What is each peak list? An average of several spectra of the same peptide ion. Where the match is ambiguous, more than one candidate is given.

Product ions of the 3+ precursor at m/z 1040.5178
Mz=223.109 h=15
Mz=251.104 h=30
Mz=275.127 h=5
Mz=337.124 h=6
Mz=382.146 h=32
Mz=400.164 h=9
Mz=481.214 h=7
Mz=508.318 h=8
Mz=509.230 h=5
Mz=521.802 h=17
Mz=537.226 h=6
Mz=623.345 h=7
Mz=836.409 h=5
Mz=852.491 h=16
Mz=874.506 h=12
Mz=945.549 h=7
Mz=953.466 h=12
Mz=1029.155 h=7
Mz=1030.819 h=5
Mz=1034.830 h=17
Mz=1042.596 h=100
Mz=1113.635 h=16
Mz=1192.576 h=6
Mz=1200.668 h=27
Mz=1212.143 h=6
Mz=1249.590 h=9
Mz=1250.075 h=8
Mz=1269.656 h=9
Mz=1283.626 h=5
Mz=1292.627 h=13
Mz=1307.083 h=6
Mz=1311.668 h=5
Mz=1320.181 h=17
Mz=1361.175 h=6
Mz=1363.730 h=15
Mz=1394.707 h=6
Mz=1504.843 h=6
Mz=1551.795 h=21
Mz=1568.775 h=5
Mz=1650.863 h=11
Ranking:
* SYMVTN[Deamidated]GTSTANKIVGMYSAPAGSTILIDR (85%)
Mods: deamidation on N6
Molecular formula: C134H219N35O46S2
Monoisotopic mass: 3118.5315 Da
Explained intensity: 67%
Backbone bonds with an ion: 13 of 29
Taxon: Escherichia coli
Stretches of unproven order: S1-Y2, G7-I14, G16-M17, G23-R30
Annotated peaks: 223.109 -> a2+; 251.104 -> b2+; 382.146 -> b3+; 481.214 -> b4+; 521.802 -> y10++; 874.506 -> y8+; 945.549 -> y9+; 1042.596 -> y10+; 1113.635 -> y11+; 1200.668 -> y12+; 1212.143 -> y24++; 1269.656 -> y25++; 1311.668 -> y26-NH3++; 1320.181 -> y26++; 1363.730 -> y13+; 1551.795 -> y15+; 1568.775 -> b15+; 1650.863 -> y16+

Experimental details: Biological source: Escherichia coli. Fragmented by HCD.